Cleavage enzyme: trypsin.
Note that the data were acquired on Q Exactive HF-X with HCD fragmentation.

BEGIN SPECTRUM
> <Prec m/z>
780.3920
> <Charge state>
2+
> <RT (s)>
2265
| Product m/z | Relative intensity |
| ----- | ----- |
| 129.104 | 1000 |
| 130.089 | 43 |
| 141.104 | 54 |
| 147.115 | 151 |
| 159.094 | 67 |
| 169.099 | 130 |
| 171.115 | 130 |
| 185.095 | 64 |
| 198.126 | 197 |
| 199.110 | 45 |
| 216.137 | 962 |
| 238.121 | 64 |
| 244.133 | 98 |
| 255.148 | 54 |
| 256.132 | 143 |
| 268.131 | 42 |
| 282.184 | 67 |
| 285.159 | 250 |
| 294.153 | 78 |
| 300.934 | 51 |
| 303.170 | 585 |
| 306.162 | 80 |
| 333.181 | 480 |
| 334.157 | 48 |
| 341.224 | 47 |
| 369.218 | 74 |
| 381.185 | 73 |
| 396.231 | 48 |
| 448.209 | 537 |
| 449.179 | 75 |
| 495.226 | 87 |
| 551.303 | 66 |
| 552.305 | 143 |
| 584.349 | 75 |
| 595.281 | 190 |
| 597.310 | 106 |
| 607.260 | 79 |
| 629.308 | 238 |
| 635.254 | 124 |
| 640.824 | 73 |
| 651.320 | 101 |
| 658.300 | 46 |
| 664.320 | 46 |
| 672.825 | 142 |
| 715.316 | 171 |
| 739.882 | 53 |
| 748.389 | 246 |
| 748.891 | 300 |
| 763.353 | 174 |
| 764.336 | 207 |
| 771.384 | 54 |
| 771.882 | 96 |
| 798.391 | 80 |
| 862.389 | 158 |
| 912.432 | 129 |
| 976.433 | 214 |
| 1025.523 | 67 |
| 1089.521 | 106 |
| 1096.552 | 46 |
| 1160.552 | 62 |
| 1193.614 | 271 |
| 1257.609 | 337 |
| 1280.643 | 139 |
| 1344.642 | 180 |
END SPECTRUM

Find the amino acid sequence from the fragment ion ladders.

The 2+ precursor ion, m/z 780.3920, has neutral mass 1558.769 Da.

From a start of water plus a proton (19.018), the y ions read from the C-terminal end:
y1 147.115: +128.097 = K
y2 294.153: +147.038 = M(+15.99)
y3 381.185: +87.032 = S
y4 495.226: +114.041 = N
y5 658.300: +163.074 = Y
y6 715.316: +57.016 = G
y7 862.389: +147.073 = F
y8 976.433: +114.044 = N
y9 1089.521: +113.088 = L/I
y10 1160.552: +71.031 = A
y11 1257.609: +97.057 = P
y12 1344.642: +87.033 = S
Gap from the last y ion to MH+: 215.13 = maybe K + S; order not shown

The b series is read from the N-terminus and starts from a proton (1.007):
b2 216.137: +215.130 = maybe K + S; order not shown
b3 303.170: +87.033 = S
b 584.349: +281.179 = a gap of unknown composition

Result: <gap 215.130>SPALNFGYNSM(ox)K, incomplete where a mass is shown. Read L as L or I.

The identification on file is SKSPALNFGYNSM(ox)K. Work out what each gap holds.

215.130 = SK (calculated 215.127)
Total: 1558.745 Da calculated, 1558.769 Da from the precursor.

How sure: confident
Labelled peaks:
y1-H2O: 129.104
b2: 216.137
b3: 303.170
y11: 1257.609
precursor-CH4SO²⁺ 13C: 748.891
y11-CH4SO: 1193.614
b3-H2O: 285.159
precursor-CH4SO²⁺: 748.389
y11²⁺: 629.308
y8: 976.433
b2-H2O: 198.126
y12: 1344.642
y6: 715.316
y7: 862.389
y1: 147.115
SPA internal: 256.132
y12²⁺: 672.825
y12-CH4SO: 1280.643
PA internal: 169.099
y8-CH4SO: 912.432
y9: 1089.521
y11-CH4SO²⁺: 597.310
y6-CH4SO: 651.320
precursor-NH3²⁺: 771.882
y4: 495.226
y7-CH4SO: 798.391
y2: 294.153
b6: 584.349
SPAL internal: 369.218
y3: 381.185
y12-CH4SO²⁺: 640.824
y9-CH4SO: 1025.523
PAL internal: 282.184
SPA-H2O internal: 238.121
SP internal: 185.095
y10: 1160.552
precursor-H2O²⁺: 771.384
PA-CO internal: 141.104
PALN internal: 396.231
y10-CH4SO: 1096.552
y5: 658.300
b2-NH3: 199.110
y1-NH3: 130.089